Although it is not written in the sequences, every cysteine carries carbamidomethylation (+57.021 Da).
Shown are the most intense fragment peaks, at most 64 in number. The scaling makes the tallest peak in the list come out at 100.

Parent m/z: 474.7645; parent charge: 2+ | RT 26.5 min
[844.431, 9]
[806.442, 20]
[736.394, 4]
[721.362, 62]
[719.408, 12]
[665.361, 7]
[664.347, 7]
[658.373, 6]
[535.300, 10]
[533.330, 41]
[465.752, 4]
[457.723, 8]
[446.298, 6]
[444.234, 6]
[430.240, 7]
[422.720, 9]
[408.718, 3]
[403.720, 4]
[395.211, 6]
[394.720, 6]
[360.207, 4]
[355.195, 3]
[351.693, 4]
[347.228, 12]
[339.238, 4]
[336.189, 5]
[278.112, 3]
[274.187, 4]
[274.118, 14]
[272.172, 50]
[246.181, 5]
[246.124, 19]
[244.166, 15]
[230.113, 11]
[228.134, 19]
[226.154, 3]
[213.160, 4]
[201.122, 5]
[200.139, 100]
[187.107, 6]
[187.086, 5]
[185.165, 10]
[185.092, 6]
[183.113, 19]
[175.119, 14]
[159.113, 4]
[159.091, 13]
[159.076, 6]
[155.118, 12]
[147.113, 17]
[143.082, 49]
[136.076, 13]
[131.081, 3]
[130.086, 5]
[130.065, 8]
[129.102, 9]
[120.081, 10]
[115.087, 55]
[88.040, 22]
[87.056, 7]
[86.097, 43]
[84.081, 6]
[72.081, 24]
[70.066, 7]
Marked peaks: 115.087 = a2, 143.082 = b2, 533.330 = y5, 72.081 = Imm-V, 806.442 = y7, 147.113 = y1, 159.091 = Imm-W, 347.228 = y3, 719.408 = y6, 230.113 = b3, 129.102 = y1-H2O, 430.240 = y8-H2O^2, 394.720 = y7-H2O^2, 84.081 = Imm-K-NH3, 395.211 = y7-NH3^2, 446.298 = y4, 246.181 = y2, 130.086 = y1-NH3, 351.693 = y6-NH3^2, 360.207 = y6^2, 403.720 = y7^2, 465.752 = precursor-H2O^2
Suggested sequence: AASWSVTVK (90%)
PTMs: none
Calculated monoisotopic mass: 947.5076 Da
Explained intensity: 36%
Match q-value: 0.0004
Protein's organism: Psylliodes chrysocephalus
Neutral mass: 947.514 Da
Stretches of unproven order: none

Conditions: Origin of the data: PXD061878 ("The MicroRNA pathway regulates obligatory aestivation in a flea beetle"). Species of origin: Psylliodes chrysocephalus. Sample conditions: material: whole body, adult females (pool of 4). The peptides come from proteins digested with trypsin. Instrument and fragmentation method: Q Exactive, HCD.